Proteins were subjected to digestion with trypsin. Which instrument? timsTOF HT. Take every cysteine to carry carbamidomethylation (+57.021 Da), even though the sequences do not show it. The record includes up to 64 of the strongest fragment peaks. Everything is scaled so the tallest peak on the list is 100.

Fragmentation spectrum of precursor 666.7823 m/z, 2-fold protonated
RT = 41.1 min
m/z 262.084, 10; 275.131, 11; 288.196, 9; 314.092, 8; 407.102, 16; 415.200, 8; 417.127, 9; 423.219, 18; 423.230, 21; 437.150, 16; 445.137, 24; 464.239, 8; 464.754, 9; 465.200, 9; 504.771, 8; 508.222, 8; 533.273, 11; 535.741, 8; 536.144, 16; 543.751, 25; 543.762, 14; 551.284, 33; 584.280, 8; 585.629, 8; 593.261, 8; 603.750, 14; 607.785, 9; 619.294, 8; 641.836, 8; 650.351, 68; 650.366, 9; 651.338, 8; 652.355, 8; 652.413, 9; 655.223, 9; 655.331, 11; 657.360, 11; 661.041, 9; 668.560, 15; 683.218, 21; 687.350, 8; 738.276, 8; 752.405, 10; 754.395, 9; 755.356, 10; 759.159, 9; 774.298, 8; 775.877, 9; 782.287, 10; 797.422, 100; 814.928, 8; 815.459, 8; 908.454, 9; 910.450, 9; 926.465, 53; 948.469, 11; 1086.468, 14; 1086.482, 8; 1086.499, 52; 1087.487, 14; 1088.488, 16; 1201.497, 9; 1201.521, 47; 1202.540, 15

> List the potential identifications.
MDCEFVQFEK (prob. 0.99)

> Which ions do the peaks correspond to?
b3 407.102
internal CEF 437.150
y4-H2O 533.273
b4 536.144
y8 2+ 543.751
y4 551.284
y5 650.351
a5 655.223
b5 683.218
b6 782.287
y6 797.422
y7-H2O 908.454
y7 926.465
y8 1086.499
y9 1201.521